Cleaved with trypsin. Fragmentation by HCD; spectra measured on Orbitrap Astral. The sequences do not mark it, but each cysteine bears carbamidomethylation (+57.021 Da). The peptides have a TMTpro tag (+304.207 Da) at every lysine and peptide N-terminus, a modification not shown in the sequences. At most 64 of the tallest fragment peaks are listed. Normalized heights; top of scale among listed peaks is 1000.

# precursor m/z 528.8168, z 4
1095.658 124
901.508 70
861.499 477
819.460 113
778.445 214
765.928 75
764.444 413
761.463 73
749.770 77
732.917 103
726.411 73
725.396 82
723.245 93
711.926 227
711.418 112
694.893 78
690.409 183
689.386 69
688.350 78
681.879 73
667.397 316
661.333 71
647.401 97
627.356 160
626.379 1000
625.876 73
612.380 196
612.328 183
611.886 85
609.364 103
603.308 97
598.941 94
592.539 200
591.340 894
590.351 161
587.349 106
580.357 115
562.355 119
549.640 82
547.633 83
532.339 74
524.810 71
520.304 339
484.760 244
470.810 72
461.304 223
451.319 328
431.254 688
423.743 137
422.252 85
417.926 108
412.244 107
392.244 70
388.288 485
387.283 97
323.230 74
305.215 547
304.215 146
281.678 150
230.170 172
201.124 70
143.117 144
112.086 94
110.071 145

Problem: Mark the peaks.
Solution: 626.38 [b6^2+]; 591.34 [b3]; 431.25 [y5^2+]; 305.22 [tag ion]; 861.50 [y5]; 764.44 [y4]; 520.30 [b2]; 451.32 [y1]; 667.40 [y3]; 711.93 [y7^2+]; 690.41 [b4]; 281.68 [y2-H2O^2+]; 562.36 [y2-H2O]; 580.36 [y2]; 819.46 [b5]; 647.40 [y6^2+]; 422.25 [y5-H2O^2+]; 761.46 [y8^2+]; 392.24 [b1]

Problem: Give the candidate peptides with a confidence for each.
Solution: SQAVEKPPSEK (99%)

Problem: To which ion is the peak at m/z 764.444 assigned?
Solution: Identity of m/z 764.444: y4 - the last 4 residues (PSEK), charge 1+.

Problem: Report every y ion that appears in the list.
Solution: y1, y2, y3, y4, y5, y6, y7 and y8.